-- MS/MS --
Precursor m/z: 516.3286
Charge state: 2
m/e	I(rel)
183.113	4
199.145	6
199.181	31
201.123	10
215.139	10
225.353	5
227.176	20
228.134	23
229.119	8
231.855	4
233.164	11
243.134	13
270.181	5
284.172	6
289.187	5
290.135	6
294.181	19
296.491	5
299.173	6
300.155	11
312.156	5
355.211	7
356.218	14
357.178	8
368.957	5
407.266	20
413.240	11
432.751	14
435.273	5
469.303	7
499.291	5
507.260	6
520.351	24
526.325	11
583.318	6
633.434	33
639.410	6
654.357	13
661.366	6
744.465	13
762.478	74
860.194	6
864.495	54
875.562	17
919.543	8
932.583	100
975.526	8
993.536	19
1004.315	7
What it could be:
* VGIEILLFK, probability 99%
Modified residues: none
Molecular formula: C51H86N10O12
Precursor mass error: -0.0 ppm
Explained intensity: 58%
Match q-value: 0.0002
Source protein: Protein SSD1 (SSD1, P24276)
Position in protein: 955-963
Measured neutral mass: 1030.643 Da
Order taken from the database: F8-K9
Fragment ions:
internal IL-CO	199.181
internal IE-CO	215.139
internal IL	227.176
internal IE	243.134
b3	270.181
y2	294.181
internal GIE	300.155
internal IEI	356.218
y3	407.266
internal GIEI	413.240
internal IEIL	469.303
y4	520.351
y5	633.434
y6-H2O	744.465
y6	762.478
y7	875.562
y8	932.583

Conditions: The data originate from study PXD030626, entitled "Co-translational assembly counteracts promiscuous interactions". The sample derives from Saccharomyces cerevisiae. Sample details: material: affinity pull-down eluate. Enzyme used for proteolysis: trypsin. The instrument used was Orbitrap Fusion Lumos. Charge deconvolution was applied to those fragments whose charge was readable.